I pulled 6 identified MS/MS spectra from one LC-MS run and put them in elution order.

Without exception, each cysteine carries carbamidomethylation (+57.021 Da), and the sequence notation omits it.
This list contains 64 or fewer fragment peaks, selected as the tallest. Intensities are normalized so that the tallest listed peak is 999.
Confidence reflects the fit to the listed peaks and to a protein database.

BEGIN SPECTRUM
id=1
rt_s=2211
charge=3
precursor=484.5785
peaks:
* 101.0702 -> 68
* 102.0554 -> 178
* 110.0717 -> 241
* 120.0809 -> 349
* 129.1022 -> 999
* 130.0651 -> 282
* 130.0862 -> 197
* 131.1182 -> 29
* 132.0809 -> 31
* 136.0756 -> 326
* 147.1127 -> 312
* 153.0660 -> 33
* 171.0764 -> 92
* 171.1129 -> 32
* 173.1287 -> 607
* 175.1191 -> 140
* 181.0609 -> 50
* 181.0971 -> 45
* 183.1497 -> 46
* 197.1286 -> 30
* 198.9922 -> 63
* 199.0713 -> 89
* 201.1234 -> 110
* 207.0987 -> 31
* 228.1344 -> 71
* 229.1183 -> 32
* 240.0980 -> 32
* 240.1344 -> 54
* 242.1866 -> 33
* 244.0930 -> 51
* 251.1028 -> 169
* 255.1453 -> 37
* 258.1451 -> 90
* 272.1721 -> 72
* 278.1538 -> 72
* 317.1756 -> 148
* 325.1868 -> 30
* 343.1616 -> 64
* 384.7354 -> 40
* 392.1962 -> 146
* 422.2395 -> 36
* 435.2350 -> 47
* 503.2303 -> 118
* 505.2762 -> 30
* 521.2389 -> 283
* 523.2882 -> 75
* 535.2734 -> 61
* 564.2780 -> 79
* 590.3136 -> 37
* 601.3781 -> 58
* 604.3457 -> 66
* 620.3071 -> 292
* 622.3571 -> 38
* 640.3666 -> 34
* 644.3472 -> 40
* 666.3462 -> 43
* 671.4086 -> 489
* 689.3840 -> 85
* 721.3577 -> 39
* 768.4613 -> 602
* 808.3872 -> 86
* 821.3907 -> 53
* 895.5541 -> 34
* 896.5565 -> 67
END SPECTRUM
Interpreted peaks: {"102.0554": "E immonium", "129.1022": "y1-18", "130.0862": "y1-17", "147.1127": "y1", "242.1866": "b2", "278.1538": "y2", "392.1962": "y3", "503.2303": "y4-18", "521.2389": "y4", "620.3071": "y5", "721.3577": "y6", "808.3872": "y7"}
Best candidate: LKEWSSTVENMK
Confidence: high
Mass error: +0.7 ppm; Backbone bonds with an ion: 8 of 11; Protein's organism: Schistosoma mansoni; Neutral mass: 1450.714 Da

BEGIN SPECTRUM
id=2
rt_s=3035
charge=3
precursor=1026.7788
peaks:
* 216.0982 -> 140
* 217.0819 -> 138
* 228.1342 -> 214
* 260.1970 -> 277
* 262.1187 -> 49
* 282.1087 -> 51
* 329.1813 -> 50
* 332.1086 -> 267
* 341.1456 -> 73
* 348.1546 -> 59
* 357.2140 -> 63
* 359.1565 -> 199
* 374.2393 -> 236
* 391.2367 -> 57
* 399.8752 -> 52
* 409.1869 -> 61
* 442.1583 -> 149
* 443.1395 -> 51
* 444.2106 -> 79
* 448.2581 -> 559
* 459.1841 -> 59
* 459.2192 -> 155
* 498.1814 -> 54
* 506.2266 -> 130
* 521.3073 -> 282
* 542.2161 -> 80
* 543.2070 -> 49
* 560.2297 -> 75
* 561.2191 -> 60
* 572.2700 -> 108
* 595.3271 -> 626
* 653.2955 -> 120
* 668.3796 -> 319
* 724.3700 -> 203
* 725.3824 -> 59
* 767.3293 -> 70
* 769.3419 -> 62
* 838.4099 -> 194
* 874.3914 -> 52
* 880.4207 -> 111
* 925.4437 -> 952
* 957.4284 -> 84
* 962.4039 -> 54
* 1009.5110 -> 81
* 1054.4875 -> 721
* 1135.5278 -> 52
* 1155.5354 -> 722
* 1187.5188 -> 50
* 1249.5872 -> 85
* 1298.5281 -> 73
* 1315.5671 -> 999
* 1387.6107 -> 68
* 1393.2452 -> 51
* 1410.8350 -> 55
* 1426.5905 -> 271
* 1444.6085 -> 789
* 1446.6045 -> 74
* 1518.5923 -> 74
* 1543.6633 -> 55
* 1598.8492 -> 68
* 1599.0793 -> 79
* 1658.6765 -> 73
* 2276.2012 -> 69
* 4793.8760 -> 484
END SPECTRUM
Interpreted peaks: {"216.0982": "internal-NT", "217.0819": "internal-TD", "228.1342": "b2", "260.1970": "y2", "329.1813": "b3", "332.1086": "internal-SED", "391.2367": "y3", "444.2106": "b4", "448.2581": "y4", "459.1841": "internal-NTDQ", "572.2700": "b5", "595.3271": "y5", "724.3700": "y6", "769.3419": "b7-18", "838.4099": "y7", "874.3914": "b8", "925.4437": "y8", "957.4284": "b9-18", "1054.4875": "y9", "1155.5354": "y10", "1187.5188": "b11-17", "1298.5281": "y11-17", "1315.5671": "y11", "1426.5905": "y12-18", "1444.6085": "y12", "1543.6633": "y13"}
Best candidate: INTDQTNSTTQSEDVECTESNEFGMIK
Confidence: high
Mass error: +2.2 ppm; Backbone bonds with an ion: 17 of 26; Neutral mass: 3077.315 Da

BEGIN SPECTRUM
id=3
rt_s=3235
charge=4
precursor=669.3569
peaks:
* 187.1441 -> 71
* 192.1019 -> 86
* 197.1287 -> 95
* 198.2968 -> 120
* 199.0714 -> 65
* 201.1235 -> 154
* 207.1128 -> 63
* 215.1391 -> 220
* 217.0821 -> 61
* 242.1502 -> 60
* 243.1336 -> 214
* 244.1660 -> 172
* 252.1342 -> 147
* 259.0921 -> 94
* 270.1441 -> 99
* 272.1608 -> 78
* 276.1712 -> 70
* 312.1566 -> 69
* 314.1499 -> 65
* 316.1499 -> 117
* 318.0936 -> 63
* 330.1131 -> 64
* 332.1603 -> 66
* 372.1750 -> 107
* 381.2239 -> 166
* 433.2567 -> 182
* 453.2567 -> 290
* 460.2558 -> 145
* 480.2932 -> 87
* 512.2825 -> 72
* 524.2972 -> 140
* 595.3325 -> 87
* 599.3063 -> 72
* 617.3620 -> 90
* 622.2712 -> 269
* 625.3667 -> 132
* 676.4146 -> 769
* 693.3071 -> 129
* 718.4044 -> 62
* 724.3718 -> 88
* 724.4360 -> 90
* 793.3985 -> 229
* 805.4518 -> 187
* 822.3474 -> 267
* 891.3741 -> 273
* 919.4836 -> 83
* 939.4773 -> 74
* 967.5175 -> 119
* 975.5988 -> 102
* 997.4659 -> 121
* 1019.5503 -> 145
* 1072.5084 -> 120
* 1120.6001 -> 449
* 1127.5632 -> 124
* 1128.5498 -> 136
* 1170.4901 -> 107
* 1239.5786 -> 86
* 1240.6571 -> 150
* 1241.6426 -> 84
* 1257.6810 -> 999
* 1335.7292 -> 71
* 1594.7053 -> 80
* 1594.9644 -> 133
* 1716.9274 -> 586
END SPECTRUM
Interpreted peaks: {"244.1660": "a3", "272.1608": "b3", "314.1499": "internal-PSF-18", "316.1499": "internal-SLD", "332.1603": "internal-PSF", "372.1750": "internal-LEE", "460.2558": "internal-PSFK", "617.3620": "y5", "718.4044": "y6", "919.4836": "y8", "1240.6571": "y11-17", "1257.6810": "y11", "1716.9274": "y15"}
Best candidate: SALEELSLDPSFKPLQNSTVENKK
Confidence: fairly high
Mass error: +4.6 ppm; Backbone bonds with an ion: 6 of 23; Protein's organism: Schistosoma mansoni; Neutral mass: 2673.398 Da
Likely also present: ESMTSDDLCNEVLEHVK, 3+, precursor 669.30. Ions: b2 217.0821, y4 512.2825, y5 625.3667, y6 724.4360, y8 967.5175

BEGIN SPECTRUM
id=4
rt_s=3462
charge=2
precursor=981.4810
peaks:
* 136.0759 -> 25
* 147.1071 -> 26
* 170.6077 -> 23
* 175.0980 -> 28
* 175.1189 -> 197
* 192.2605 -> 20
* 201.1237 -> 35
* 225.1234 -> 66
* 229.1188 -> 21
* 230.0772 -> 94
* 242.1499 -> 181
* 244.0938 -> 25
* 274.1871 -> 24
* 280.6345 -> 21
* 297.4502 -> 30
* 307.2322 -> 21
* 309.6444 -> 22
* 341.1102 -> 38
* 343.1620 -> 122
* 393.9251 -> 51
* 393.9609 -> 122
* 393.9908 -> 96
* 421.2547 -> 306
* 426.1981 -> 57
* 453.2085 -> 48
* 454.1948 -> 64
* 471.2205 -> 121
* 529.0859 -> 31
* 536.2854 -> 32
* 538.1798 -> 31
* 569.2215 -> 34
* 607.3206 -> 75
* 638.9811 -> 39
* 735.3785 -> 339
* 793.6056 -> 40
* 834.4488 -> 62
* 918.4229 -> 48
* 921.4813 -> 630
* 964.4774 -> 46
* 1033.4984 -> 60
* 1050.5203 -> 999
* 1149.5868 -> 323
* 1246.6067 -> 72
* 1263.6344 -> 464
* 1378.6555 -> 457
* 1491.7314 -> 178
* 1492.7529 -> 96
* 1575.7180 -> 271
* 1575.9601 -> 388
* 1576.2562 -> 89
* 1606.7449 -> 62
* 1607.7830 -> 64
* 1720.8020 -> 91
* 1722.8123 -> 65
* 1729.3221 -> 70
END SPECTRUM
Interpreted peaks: {"175.1189": "y1", "201.1237": "internal-DL-28", "225.1234": "b2-17", "229.1188": "internal-DL", "230.0772": "internal-ND", "242.1499": "b2", "274.1871": "y2", "343.1620": "internal-NDL", "421.2547": "y3", "453.2085": "b4-18", "454.1948": "b4-17", "471.2205": "b4", "536.2854": "y4", "607.3206": "y5", "735.3785": "y6", "834.4488": "y7", "921.4813": "y8", "1033.4984": "y9-17", "1050.5203": "y9", "1149.5868": "y10", "1246.6067": "y11-17", "1263.6344": "y11", "1378.6555": "y12", "1491.7314": "y13", "1720.8020": "y15"}
Best candidate: LQNDLDNVESVQADFVR
Confidence: high
Mass error: -0.8 ppm; Backbone bonds with an ion: 14 of 16; Neutral mass: 1960.947 Da

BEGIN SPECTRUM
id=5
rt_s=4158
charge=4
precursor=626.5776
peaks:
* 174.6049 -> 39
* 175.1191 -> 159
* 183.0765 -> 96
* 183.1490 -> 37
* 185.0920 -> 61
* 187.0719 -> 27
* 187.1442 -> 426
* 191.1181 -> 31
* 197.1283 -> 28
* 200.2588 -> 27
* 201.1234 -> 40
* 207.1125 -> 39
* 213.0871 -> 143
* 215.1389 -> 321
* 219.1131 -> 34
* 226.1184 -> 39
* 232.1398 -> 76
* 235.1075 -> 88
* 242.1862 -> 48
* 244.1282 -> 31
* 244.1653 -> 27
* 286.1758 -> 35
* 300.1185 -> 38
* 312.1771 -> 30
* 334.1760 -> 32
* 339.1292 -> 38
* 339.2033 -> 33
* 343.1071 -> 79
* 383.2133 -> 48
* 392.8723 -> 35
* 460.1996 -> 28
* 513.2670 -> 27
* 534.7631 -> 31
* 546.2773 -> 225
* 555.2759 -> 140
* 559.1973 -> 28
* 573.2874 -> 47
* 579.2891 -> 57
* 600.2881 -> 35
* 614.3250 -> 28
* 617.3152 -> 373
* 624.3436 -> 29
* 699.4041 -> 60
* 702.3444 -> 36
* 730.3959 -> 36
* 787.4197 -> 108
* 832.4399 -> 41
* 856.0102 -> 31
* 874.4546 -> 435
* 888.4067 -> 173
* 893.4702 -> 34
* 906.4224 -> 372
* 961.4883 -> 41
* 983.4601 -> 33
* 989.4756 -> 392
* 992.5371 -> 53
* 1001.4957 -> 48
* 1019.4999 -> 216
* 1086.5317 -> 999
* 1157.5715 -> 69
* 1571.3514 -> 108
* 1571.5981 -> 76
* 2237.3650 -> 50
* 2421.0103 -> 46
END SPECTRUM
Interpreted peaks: {"175.1191": "y1", "185.0920": "internal-PD-28", "187.0719": "internal-AD", "187.1442": "internal-IT-28", "191.1181": "internal-FA-28", "197.1283": "internal-IT-18", "207.1125": "internal-AY-28", "213.0871": "internal-PD", "215.1389": "internal-IT", "219.1131": "internal-FA", "235.1075": "internal-AY", "242.1862": "internal-KI", "244.1282": "internal-DK", "286.1758": "internal-TLA", "300.1185": "internal-PDS", "312.1771": "y2", "383.2133": "y3", "460.1996": "b4", "534.7631": "y10-18(2+)", "546.2773": "y4", "555.2759": "b5-18", "573.2874": "b5", "579.2891": "y11(2+)", "600.2881": "y5-17", "617.3152": "y5", "702.3444": "b6-18", "730.3959": "y6", "787.4197": "y7", "874.4546": "y8", "888.4067": "b8-18", "906.4224": "b8", "989.4756": "y9", "1001.4957": "b9-18", "1019.4999": "b9", "1086.5317": "y10", "1157.5715": "y11"}
Best candidate: ESDKIFADLITLAPDSGLAYAHR
Confidence: high
Mass error: +2.3 ppm; Backbone bonds with an ion: 15 of 22; Protein's organism: Schistosoma mansoni; Neutral mass: 2502.281 Da

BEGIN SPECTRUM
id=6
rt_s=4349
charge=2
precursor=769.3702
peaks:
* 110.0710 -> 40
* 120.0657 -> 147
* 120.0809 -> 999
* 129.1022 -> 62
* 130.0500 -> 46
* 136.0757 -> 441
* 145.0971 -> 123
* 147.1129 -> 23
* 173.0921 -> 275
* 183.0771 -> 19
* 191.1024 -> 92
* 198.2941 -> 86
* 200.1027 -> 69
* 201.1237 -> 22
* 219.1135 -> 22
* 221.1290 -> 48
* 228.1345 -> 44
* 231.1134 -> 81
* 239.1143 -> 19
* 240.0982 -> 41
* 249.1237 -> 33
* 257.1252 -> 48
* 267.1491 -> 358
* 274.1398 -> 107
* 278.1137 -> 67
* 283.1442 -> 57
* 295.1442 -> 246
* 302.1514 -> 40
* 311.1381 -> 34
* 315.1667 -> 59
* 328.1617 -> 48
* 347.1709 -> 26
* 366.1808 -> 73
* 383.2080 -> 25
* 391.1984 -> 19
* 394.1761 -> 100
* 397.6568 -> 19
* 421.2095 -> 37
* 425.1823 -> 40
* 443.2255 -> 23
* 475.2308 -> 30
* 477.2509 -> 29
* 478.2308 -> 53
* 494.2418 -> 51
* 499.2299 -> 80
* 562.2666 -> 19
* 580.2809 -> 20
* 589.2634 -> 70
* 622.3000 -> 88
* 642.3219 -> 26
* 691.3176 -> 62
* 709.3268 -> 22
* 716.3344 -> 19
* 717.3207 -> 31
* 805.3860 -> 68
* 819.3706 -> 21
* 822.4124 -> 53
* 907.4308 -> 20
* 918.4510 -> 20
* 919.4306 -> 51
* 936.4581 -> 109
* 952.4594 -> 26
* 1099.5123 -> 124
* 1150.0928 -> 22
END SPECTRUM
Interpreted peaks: {"120.0657": "y1", "120.0809": "F immonium", "136.0757": "Y immonium", "173.0921": "y2-18", "191.1024": "y2", "200.1027": "internal-AQ", "201.1237": "internal-SL", "219.1135": "internal-FA", "221.1290": "internal-FT-28", "228.1345": "internal-LN", "231.1134": "internal-FT-18", "249.1237": "internal-FT", "257.1252": "internal-QQ", "267.1491": "a2", "274.1398": "y3-18", "278.1137": "internal-NY", "283.1442": "internal-YF-28", "295.1442": "b2", "311.1381": "internal-YF", "315.1667": "internal-SLN", "328.1617": "internal-AQQ", "347.1709": "internal-FAQ", "366.1808": "b3", "391.1984": "internal-LNY", "421.2095": "y4-18", "425.1823": "internal-NYF", "443.2255": "internal-QSLN", "475.2308": "internal-FAQQ", "478.2308": "internal-SLNY", "494.2418": "b4", "622.3000": "b5", "691.3176": "b6-18", "709.3268": "b6", "716.3344": "y6", "805.3860": "b7-17", "822.4124": "b7", "918.4510": "b8-18", "919.4306": "b8-17", "936.4581": "b8", "1099.5123": "b9"}
Best candidate: FFAQQSLNYFTAT
Confidence: high
Mass error: +0.6 ppm; Backbone bonds with an ion: 10 of 12; Protein's organism: Schistosoma mansoni; Neutral mass: 1536.726 Da

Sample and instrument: Organism: Schistosoma mansoni. Sample conditions: material: esophageal fragment; time: adult, 45 days after mouse infection. Digested with trypsin.